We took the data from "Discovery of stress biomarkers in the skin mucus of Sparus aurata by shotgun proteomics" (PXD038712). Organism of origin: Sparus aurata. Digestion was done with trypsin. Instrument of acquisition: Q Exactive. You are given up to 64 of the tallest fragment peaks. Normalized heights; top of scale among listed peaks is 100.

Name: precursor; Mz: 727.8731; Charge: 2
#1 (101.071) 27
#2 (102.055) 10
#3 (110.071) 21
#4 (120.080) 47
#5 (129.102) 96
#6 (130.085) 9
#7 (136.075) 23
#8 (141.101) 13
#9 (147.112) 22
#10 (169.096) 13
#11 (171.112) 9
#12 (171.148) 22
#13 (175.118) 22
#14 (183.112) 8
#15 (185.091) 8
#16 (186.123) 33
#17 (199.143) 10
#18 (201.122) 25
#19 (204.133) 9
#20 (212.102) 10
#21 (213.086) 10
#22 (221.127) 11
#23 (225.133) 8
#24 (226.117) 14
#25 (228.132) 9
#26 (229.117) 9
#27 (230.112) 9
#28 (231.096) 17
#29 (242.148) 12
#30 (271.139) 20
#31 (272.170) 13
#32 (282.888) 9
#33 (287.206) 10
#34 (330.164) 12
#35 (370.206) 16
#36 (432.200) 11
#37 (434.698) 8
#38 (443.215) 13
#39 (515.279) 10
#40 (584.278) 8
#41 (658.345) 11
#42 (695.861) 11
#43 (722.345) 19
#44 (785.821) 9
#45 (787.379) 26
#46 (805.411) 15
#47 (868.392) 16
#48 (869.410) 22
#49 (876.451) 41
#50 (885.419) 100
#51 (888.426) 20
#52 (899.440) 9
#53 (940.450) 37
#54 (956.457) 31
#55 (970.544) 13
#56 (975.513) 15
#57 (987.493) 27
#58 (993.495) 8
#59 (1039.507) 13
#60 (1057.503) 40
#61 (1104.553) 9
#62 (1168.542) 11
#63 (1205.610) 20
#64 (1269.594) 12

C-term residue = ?
It is arginine (R).

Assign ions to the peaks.
885.42 = y7, 129.10 = a2, 1057.50 = y9, 956.46 = y8, 101.07 = Q immonium, 175.12 = y1, 868.39 = y7-17, 443.22 = y7(2+), 272.17 = y2, 432.20 = y3, 1168.54 = y10-17, 102.06 = E immonium, 584.28 = y10-18(2+), 434.70 = y7-17(2+)

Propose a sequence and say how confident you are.
VGLQTAPNELC(+57.02)PR (0.99)
Likely interfering peptide: VVNGVVTPLDEGEK [z=2] - 147.11 = y1, 199.14 = b2, 370.21 = b4, 787.38 = y7, 888.43 = y8, 987.49 = y9